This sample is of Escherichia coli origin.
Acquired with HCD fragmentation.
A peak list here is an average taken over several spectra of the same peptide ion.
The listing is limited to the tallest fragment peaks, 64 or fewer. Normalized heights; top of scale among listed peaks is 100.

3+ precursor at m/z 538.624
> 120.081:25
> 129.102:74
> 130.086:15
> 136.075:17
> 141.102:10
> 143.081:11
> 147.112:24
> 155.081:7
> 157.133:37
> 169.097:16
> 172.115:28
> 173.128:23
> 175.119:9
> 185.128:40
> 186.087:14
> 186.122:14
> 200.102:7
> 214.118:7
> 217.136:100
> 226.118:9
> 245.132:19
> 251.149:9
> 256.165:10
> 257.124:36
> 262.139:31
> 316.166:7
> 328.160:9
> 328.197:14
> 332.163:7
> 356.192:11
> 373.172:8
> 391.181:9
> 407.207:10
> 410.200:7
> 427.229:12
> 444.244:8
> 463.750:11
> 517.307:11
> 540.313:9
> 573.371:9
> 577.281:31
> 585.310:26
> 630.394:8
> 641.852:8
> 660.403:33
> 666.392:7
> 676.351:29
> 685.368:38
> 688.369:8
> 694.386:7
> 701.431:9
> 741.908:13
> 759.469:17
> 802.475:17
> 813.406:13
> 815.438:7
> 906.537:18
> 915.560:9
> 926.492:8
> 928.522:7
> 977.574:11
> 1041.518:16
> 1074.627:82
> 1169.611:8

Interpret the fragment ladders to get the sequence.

At charge 3+, a precursor m/z of 538.624 gives a neutral mass of 1612.850 Da.

y ladder, read from the C-terminal end, beginning with water plus a proton (19.018):
y1 147.112: +128.094 = K
y2 262.139: +115.027 = D
y3 391.181: +129.042 = E
y5 577.281: +186.100 = a gap that fits S + V (order open)
y6 676.351: +99.070 = V
y7 813.406: +137.055 = H
y8 926.492: +113.086 = L/I
y9 1041.518: +115.026 = D
y10 1169.611: +128.093 = K
Delta mass, final y ion to intact peptide (MH+): 444.25 = residues left unassigned

Beginning at a proton (1.007), read the b ions from the N-terminus:
b2 245.132: +244.125 = a gap that fits F + P, or L/I + M (order open)
b3 332.163: +87.031 = S
b? 688.369: +356.206 = residues left unassigned

Between the cleavages of b 332.163 and y 1169.611, by the precursor mass: 113.09 = L/I

These singly charged ions give only part of the sequence: <gap 244.125>SLKDLHV<gap 186.100>EDK. Each L may be isoleucine.

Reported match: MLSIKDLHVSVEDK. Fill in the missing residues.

The gap of 244.125 is ML, calculated 244.125.
The gap of 186.100 is SV, calculated 186.100.
Total: 1612.849 Da calculated, 1612.850 Da from the precursor.

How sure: 99%
Peaks accounted for: 147.112 y(1) | 262.139 y(2) | 391.181 y(3) | 577.281 y(5) | 676.351 y(6) | 813.406 y(7) | 407.207 y(7)++ | 926.492 y(8) | 463.750 y(8)++ | 1041.518 y(9) | 1169.611 y(10) | 585.310 y(10)++ | 641.852 y(11)++ | 685.368 y(12)++ | 741.908 y(13)++ | 245.132 b(2) | 332.163 b(3) | 688.369 b(6) | 129.102 y(1)-H2O | 130.086 y(1)-NH3 | 373.172 y(3)-H2O | 217.136 a(2) | 444.244 internal-SIKD